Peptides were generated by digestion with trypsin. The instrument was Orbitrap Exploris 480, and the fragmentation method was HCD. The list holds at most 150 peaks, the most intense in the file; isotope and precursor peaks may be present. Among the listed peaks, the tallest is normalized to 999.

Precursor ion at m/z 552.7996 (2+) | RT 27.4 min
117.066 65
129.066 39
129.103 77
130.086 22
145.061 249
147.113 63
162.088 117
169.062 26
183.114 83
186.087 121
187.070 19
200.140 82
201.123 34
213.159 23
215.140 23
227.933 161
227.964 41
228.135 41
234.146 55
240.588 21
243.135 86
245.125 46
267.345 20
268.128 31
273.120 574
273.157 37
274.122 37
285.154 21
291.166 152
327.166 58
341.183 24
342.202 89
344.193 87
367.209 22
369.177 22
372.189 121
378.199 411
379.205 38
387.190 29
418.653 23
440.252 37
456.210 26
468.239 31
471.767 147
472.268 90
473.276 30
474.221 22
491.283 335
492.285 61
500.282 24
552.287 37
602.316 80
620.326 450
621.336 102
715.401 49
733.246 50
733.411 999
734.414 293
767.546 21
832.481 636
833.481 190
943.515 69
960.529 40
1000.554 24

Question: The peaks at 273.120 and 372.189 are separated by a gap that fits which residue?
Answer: A gap of 99.069 fits valine (V), residue mass 99.068.

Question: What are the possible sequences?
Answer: {"SGQVLEISGSK": "confident, 99%"}

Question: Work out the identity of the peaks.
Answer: a2 at 117.066; y1-H2O at 129.103; y1-NH3 at 130.086; b2 at 145.061; y1 at 147.113; internal-IS-H2O at 183.114; internal-GQ at 186.087; internal-QV-CO at 200.140; internal-IS at 201.123; internal-VL at 213.159; internal-LE-CO at 215.140; internal-QV at 228.135; y2 at 234.146; internal-LE at 243.135; a3 at 245.125; b3 at 273.120; y3-H2O at 273.157; b3 isotope at 274.122; internal-GQV at 285.154; y3 at 291.166; internal-VLE at 342.202; a4 at 344.193; y7++ at 367.209; b4 at 372.189; y4 at 378.199; y4 isotope at 379.205; internal-EISG at 387.190; y9-H2O++ at 471.767; y9-H2O++ isotope at 472.268; y5 at 491.283; y5 isotope at 492.285; y10-H2O++ at 500.282; y6-H2O at 602.316; y6 at 620.326; y7-H2O at 715.401; y7 at 733.411; y7 isotope at 734.414; y8 at 832.481; y8 isotope at 833.481; y9-NH3 at 943.515; y9 at 960.529

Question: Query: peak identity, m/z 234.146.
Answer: You are looking at y2 at m/z 234.146, which corresponds to the last 2 residues (SK), charge 1+.

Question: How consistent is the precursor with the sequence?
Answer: m/z (calc) = 552.7984; error = +2.2 ppm.